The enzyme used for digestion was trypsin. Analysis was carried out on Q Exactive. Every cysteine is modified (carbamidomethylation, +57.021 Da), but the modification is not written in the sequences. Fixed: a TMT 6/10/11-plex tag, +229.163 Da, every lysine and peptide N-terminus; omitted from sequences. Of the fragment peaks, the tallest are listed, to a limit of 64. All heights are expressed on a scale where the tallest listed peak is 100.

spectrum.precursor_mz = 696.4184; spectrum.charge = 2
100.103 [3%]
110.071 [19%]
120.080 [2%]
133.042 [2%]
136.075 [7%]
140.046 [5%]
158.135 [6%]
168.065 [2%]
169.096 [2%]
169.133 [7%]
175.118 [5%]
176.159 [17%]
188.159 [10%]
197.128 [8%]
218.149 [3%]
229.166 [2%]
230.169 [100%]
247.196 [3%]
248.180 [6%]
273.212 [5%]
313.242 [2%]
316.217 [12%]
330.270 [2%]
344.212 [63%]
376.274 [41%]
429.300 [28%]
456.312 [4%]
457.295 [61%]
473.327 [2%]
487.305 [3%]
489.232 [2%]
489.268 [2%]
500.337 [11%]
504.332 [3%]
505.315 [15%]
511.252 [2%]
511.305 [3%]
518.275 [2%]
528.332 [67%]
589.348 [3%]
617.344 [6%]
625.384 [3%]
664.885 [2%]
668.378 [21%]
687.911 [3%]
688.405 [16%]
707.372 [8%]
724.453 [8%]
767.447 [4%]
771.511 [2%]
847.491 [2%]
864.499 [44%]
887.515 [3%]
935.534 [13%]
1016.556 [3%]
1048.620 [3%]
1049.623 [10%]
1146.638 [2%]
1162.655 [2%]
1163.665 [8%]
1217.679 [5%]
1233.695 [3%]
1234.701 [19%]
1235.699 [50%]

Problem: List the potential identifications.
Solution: NLAPVYEK, 99%

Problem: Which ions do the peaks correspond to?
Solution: 136.075 immonium Y, 169.096 internal AP, 169.133 internal PV-28, 197.128 internal PV, 230.169 whole tag, 316.217 a1, 344.212 b1, 376.274 y1, 429.300 a2, 457.295 b2, 487.305 y2-18, 489.232 internal PVYE, 500.337 a3, 505.315 y2, 511.305 b3-17, 528.332 b3, 625.384 b4, 668.378 y3, 724.453 b5, 767.447 y4, 864.499 y5, 887.515 b6, 935.534 y6, 1016.556 b7, 1048.620 y7